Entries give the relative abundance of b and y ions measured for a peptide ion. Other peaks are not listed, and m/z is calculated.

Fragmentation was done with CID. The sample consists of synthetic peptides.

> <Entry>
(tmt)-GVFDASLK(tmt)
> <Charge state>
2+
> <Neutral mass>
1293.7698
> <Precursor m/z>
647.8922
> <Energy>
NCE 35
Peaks
mass:287.192 | intensity:549 | annotation:b1; mass:376.276 | intensity:999 | annotation:y1; mass:386.260 | intensity:849 | annotation:b2; mass:489.360 | intensity:500 | annotation:y2; mass:504.800 | intensity:10 | annotation:y7²⁺; mass:533.328 | intensity:769 | annotation:b3; mass:576.392 | intensity:659 | annotation:y3; mass:719.393 | intensity:300 | annotation:b5; mass:762.456 | intensity:490 | annotation:y5; mass:806.425 | intensity:370 | annotation:b6;
mass:909.524 | intensity:869 | annotation:y6; mass:919.509 | intensity:260 | annotation:b7; mass:1008.593 | intensity:160 | annotation:y7
END

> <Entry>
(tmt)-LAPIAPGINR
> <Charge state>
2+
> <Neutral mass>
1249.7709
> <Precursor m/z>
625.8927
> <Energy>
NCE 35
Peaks
mass:343.254 | intensity:539 | annotation:b1; mass:414.291 | intensity:589 | annotation:b2; mass:459.267 | intensity:10 | annotation:y4; mass:511.344 | intensity:50 | annotation:b3; mass:556.320 | intensity:160 | annotation:y5; mass:695.465 | intensity:380 | annotation:b5; mass:740.441 | intensity:30 | annotation:y7; mass:837.494 | intensity:999 | annotation:y8; mass:849.540 | intensity:40 | annotation:b7; mass:908.531 | intensity:509 | annotation:y9;
mass:962.624 | intensity:50 | annotation:b8; mass:1076.667 | intensity:70 | annotation:b9
END

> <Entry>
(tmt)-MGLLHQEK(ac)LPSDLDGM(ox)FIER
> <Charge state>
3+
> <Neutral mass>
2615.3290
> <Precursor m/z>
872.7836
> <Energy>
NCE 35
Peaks
mass:282.661 | intensity:10 | annotation:y4²⁺; mass:361.211 | intensity:10 | annotation:b1; mass:391.233 | intensity:40 | annotation:b5²⁺; mass:417.246 | intensity:10 | annotation:y3; mass:418.232 | intensity:20 | annotation:b2; mass:455.263 | intensity:90 | annotation:b6²⁺; mass:519.784 | intensity:120 | annotation:b7²⁺; mass:531.316 | intensity:90 | annotation:b3; mass:564.314 | intensity:30 | annotation:y4; mass:604.837 | intensity:999 | annotation:b8²⁺;
mass:644.400 | intensity:180 | annotation:b4; mass:648.300 | intensity:280 | annotation:y11²⁺; mass:661.379 | intensity:719 | annotation:b9²⁺; mass:704.842 | intensity:90 | annotation:y12²⁺; mass:709.905 | intensity:20 | annotation:b10²⁺; mass:711.349 | intensity:20 | annotation:y5; mass:753.421 | intensity:70 | annotation:b11²⁺; mass:768.371 | intensity:180 | annotation:y6; mass:781.459 | intensity:230 | annotation:b5; mass:789.895 | intensity:40 | annotation:y13²⁺;
mass:810.935 | intensity:190 | annotation:b12²⁺; mass:854.417 | intensity:40 | annotation:y14²⁺; mass:883.398 | intensity:50 | annotation:y7; mass:909.518 | intensity:100 | annotation:b6; mass:918.446 | intensity:60 | annotation:y15²⁺; mass:924.990 | intensity:210 | annotation:b14²⁺; mass:953.501 | intensity:20 | annotation:b15²⁺; mass:986.975 | intensity:40 | annotation:y16²⁺; mass:996.482 | intensity:110 | annotation:y8; mass:1027.018 | intensity:20 | annotation:b16²⁺;
mass:1038.560 | intensity:90 | annotation:b7; mass:1100.553 | intensity:30 | annotation:b17²⁺; mass:1111.509 | intensity:60 | annotation:y9; mass:1128.570 | intensity:20 | annotation:y19²⁺; mass:1157.095 | intensity:30 | annotation:b18²⁺; mass:1198.541 | intensity:50 | annotation:y10; mass:1208.666 | intensity:50 | annotation:b8; mass:1221.616 | intensity:70 | annotation:b19²⁺; mass:1295.594 | intensity:919 | annotation:y11; mass:1321.750 | intensity:160 | annotation:b9;
mass:1408.678 | intensity:90 | annotation:y12; mass:1578.783 | intensity:30 | annotation:y13; mass:1707.826 | intensity:20 | annotation:y14
END

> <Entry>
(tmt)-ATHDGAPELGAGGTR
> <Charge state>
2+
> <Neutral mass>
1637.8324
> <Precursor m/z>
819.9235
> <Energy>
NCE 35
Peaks
mass:301.207 | intensity:60 | annotation:b1; mass:390.210 | intensity:10 | annotation:y4; mass:402.255 | intensity:60 | annotation:b2; mass:504.751 | intensity:30 | annotation:b8²⁺; mass:518.268 | intensity:40 | annotation:y6; mass:539.314 | intensity:60 | annotation:b3; mass:589.804 | intensity:30 | annotation:b10²⁺; mass:625.322 | intensity:10 | annotation:b11²⁺; mass:631.352 | intensity:180 | annotation:y7; mass:653.833 | intensity:30 | annotation:b12²⁺;
mass:654.341 | intensity:769 | annotation:b4; mass:669.823 | intensity:30 | annotation:y14²⁺; mass:682.344 | intensity:10 | annotation:b13²⁺; mass:711.362 | intensity:60 | annotation:b5; mass:732.868 | intensity:10 | annotation:b14²⁺; mass:760.395 | intensity:20 | annotation:y8; mass:782.399 | intensity:220 | annotation:b6; mass:857.448 | intensity:270 | annotation:y9; mass:928.485 | intensity:20 | annotation:y10; mass:985.506 | intensity:999 | annotation:y11;
mass:1008.495 | intensity:130 | annotation:b8; mass:1100.533 | intensity:140 | annotation:y12; mass:1121.579 | intensity:30 | annotation:b9; mass:1178.600 | intensity:20 | annotation:b10; mass:1237.592 | intensity:90 | annotation:y13; mass:1249.637 | intensity:20 | annotation:b11; mass:1338.640 | intensity:90 | annotation:y14; mass:1464.728 | intensity:20 | annotation:b14
END

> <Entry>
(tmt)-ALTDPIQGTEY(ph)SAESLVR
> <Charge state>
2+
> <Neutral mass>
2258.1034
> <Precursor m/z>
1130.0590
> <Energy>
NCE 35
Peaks
mass:414.291 | intensity:60 | annotation:b2; mass:474.303 | intensity:60 | annotation:y4; mass:515.339 | intensity:60 | annotation:b3; mass:603.346 | intensity:20 | annotation:y5; mass:630.366 | intensity:999 | annotation:b4; mass:674.383 | intensity:10 | annotation:y6; mass:710.311 | intensity:10 | annotation:y12²⁺; mass:727.419 | intensity:10 | annotation:b5; mass:761.415 | intensity:30 | annotation:y7; mass:766.853 | intensity:10 | annotation:y13²⁺;
mass:840.503 | intensity:90 | annotation:b6; mass:872.893 | intensity:10 | annotation:y15²⁺; mass:968.561 | intensity:130 | annotation:b7; mass:1004.445 | intensity:70 | annotation:y8; mass:1025.583 | intensity:30 | annotation:b8; mass:1234.535 | intensity:20 | annotation:y10; mass:1255.673 | intensity:40 | annotation:b10; mass:1291.557 | intensity:100 | annotation:y11; mass:1498.703 | intensity:10 | annotation:b11; mass:1532.699 | intensity:70 | annotation:y13;
mass:1585.735 | intensity:10 | annotation:b12; mass:1629.752 | intensity:779 | annotation:y14; mass:1744.779 | intensity:30 | annotation:y15; mass:1785.815 | intensity:40 | annotation:b14; mass:1845.827 | intensity:30 | annotation:y16; mass:1958.911 | intensity:20 | annotation:y17
END

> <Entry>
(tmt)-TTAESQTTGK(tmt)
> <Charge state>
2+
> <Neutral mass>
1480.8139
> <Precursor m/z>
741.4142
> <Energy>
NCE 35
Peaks
mass:331.218 | intensity:150 | annotation:b1; mass:376.276 | intensity:170 | annotation:y1; mass:432.266 | intensity:200 | annotation:b2; mass:433.297 | intensity:300 | annotation:y2; mass:490.267 | intensity:10 | annotation:y7²⁺; mass:503.303 | intensity:210 | annotation:b3; mass:525.785 | intensity:10 | annotation:y8²⁺; mass:534.345 | intensity:390 | annotation:y3; mass:632.345 | intensity:759 | annotation:b4; mass:635.393 | intensity:460 | annotation:y4;
mass:719.377 | intensity:999 | annotation:b5; mass:763.451 | intensity:140 | annotation:y5; mass:847.436 | intensity:300 | annotation:b6; mass:850.483 | intensity:799 | annotation:y6; mass:948.484 | intensity:200 | annotation:b7; mass:979.526 | intensity:360 | annotation:y7; mass:1049.531 | intensity:190 | annotation:b8; mass:1050.563 | intensity:370 | annotation:y8; mass:1106.553 | intensity:120 | annotation:b9; mass:1151.611 | intensity:460 | annotation:y9
END

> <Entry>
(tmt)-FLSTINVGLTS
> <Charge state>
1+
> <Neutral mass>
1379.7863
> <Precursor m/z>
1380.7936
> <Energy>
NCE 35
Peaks
mass:490.323 | intensity:90 | annotation:b2; mass:577.355 | intensity:100 | annotation:b3; mass:678.402 | intensity:210 | annotation:b4; mass:791.486 | intensity:370 | annotation:b5; mass:905.529 | intensity:739 | annotation:b6; mass:1004.562 | intensity:999 | annotation:y10; mass:1061.619 | intensity:430 | annotation:b8; mass:1174.703 | intensity:639 | annotation:b9; mass:1275.751 | intensity:559 | annotation:b10
END

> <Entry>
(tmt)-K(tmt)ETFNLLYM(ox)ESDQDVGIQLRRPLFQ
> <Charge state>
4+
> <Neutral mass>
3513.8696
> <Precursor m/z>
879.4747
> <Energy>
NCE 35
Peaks
mass:358.739 | intensity:71 | annotation:b2²⁺; mass:482.797 | intensity:71 | annotation:b4²⁺; mass:539.818 | intensity:571 | annotation:b5²⁺; mass:596.361 | intensity:785 | annotation:b6²⁺; mass:652.903 | intensity:714 | annotation:b7²⁺; mass:663.904 | intensity:856 | annotation:y11²⁺; mass:721.417 | intensity:71 | annotation:y12²⁺; mass:734.434 | intensity:571 | annotation:b8²⁺; mass:785.447 | intensity:999 | annotation:y13²⁺; mass:807.952 | intensity:71 | annotation:b9²⁺;
mass:842.960 | intensity:214 | annotation:y14²⁺; mass:886.476 | intensity:143 | annotation:y15²⁺; mass:950.997 | intensity:357 | annotation:y16²⁺; mass:964.587 | intensity:71 | annotation:b4; mass:973.503 | intensity:285 | annotation:b12²⁺; mass:1024.515 | intensity:285 | annotation:y17²⁺; mass:1074.585 | intensity:785 | annotation:b23³⁺; mass:1078.630 | intensity:71 | annotation:b5; mass:1095.045 | intensity:357 | annotation:b14²⁺; mass:1106.047 | intensity:500 | annotation:y18²⁺;
mass:1162.589 | intensity:214 | annotation:y19²⁺; mass:1191.714 | intensity:71 | annotation:b6; mass:1304.798 | intensity:143 | annotation:b7
END

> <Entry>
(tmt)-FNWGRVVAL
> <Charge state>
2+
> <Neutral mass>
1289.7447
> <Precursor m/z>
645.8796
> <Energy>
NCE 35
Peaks
mass:203.139 | intensity:20 | annotation:y2; mass:377.239 | intensity:150 | annotation:b1; mass:401.276 | intensity:10 | annotation:y4; mass:445.745 | intensity:579 | annotation:b5²⁺; mass:491.282 | intensity:200 | annotation:b2; mass:495.280 | intensity:260 | annotation:b6²⁺; mass:544.814 | intensity:929 | annotation:b7²⁺; mass:557.377 | intensity:50 | annotation:y5; mass:580.332 | intensity:999 | annotation:b8²⁺; mass:614.398 | intensity:180 | annotation:y6;
mass:677.361 | intensity:170 | annotation:b3; mass:734.382 | intensity:120 | annotation:b4; mass:800.478 | intensity:210 | annotation:y7; mass:890.483 | intensity:30 | annotation:b5; mass:914.521 | intensity:450 | annotation:y8; mass:989.552 | intensity:30 | annotation:b6; mass:1088.620 | intensity:60 | annotation:b7; mass:1159.657 | intensity:10 | annotation:b8
END

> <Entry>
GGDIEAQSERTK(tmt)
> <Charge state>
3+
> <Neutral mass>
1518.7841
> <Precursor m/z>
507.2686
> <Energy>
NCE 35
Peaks
mass:230.077 | intensity:80 | annotation:b3; mass:317.216 | intensity:50 | annotation:y3²⁺; mass:343.161 | intensity:110 | annotation:b4; mass:376.276 | intensity:20 | annotation:y1; mass:381.737 | intensity:80 | annotation:y4²⁺; mass:425.253 | intensity:270 | annotation:y5²⁺; mass:472.204 | intensity:100 | annotation:b5; mass:477.323 | intensity:40 | annotation:y2; mass:489.283 | intensity:160 | annotation:y6²⁺; mass:522.241 | intensity:20 | annotation:b10²⁺;
mass:524.801 | intensity:460 | annotation:y7²⁺; mass:543.241 | intensity:50 | annotation:b6; mass:572.765 | intensity:20 | annotation:b11²⁺; mass:589.322 | intensity:999 | annotation:y8²⁺; mass:645.864 | intensity:230 | annotation:y9²⁺; mass:671.299 | intensity:40 | annotation:b7; mass:703.378 | intensity:60 | annotation:y10²⁺; mass:758.332 | intensity:20 | annotation:b8
END

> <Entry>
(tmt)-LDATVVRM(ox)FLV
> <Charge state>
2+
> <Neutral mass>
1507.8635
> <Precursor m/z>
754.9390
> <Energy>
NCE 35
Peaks
mass:343.254 | intensity:170 | annotation:b1; mass:378.239 | intensity:10 | annotation:y3; mass:440.260 | intensity:10 | annotation:y7²⁺; mass:458.281 | intensity:999 | annotation:b2; mass:490.784 | intensity:10 | annotation:y8²⁺; mass:492.806 | intensity:230 | annotation:b7²⁺; mass:525.274 | intensity:100 | annotation:y4; mass:526.302 | intensity:70 | annotation:y9²⁺; mass:529.318 | intensity:110 | annotation:b3; mass:566.323 | intensity:90 | annotation:b8²⁺;
mass:630.366 | intensity:130 | annotation:b4; mass:639.858 | intensity:569 | annotation:b9²⁺; mass:681.375 | intensity:120 | annotation:y5; mass:696.400 | intensity:849 | annotation:b10²⁺; mass:729.434 | intensity:230 | annotation:b5; mass:780.444 | intensity:70 | annotation:y6; mass:828.503 | intensity:200 | annotation:b6; mass:879.512 | intensity:60 | annotation:y7; mass:980.560 | intensity:90 | annotation:y8; mass:984.604 | intensity:60 | annotation:b7;
mass:1051.597 | intensity:699 | annotation:y9; mass:1131.639 | intensity:20 | annotation:b8; mass:1166.624 | intensity:160 | annotation:y10; mass:1278.708 | intensity:20 | annotation:b9
END